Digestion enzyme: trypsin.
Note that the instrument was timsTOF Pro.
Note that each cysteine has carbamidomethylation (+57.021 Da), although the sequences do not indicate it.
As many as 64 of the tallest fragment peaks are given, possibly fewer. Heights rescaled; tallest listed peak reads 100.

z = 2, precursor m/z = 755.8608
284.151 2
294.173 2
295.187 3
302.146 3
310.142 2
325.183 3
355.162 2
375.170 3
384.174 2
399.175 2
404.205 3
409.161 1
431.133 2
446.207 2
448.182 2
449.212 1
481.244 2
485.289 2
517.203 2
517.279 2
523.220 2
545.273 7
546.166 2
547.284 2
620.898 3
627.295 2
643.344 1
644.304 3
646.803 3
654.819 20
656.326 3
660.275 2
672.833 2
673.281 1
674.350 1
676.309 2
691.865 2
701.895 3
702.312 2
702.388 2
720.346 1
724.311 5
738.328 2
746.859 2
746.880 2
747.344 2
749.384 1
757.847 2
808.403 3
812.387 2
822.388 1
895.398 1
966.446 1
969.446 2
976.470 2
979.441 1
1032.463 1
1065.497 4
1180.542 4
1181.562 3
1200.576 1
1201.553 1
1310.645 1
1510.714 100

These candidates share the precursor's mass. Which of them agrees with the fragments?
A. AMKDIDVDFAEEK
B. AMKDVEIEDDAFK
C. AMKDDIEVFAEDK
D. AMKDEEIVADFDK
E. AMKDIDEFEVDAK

B, sequence AMKDVEIEDDAFK.

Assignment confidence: 0.99
Peaks accounted for:
446.207 → b4+
517.279 → a5+
545.273 → b5+
654.819 → y11++
720.346 → y12++
724.311 → y6+
746.859 → precursor-H2O++
747.344 → precursor-NH3++
966.446 → y8+
1065.497 → y9+
1180.542 → y10+
1510.714 → precursor+